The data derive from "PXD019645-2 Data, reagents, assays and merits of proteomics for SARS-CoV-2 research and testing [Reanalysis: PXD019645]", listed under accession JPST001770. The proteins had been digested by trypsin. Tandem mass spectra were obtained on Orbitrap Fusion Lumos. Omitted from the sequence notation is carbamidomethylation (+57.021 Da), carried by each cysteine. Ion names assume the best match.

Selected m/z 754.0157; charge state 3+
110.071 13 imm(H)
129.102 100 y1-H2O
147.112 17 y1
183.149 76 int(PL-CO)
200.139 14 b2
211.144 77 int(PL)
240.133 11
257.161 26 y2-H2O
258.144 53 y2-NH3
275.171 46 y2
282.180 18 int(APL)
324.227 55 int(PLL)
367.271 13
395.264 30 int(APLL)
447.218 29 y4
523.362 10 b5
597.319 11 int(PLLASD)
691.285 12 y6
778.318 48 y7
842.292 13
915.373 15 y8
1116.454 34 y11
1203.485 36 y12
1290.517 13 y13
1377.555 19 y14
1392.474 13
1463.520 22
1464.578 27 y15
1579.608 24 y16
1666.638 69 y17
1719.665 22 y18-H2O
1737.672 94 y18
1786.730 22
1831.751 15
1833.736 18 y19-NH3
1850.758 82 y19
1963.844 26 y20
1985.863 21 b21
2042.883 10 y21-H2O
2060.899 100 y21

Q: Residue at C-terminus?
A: Lysine, symbol K.

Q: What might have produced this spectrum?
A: KAPLLASDSSSSGGSHSEDGDQK
Chance of being right: 99%
Alternative assignments: none

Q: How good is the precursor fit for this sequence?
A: Calc. m/z 754.0156, error +0.1 ppm.

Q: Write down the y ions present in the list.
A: y1, y2, y4, y6, y7, y8, y11, y12, y13, y14, y15, y16, y17, y18, y19, y20 and y21.

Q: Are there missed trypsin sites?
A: 1, namely after K1.

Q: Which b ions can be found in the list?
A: b2, b5 and b21.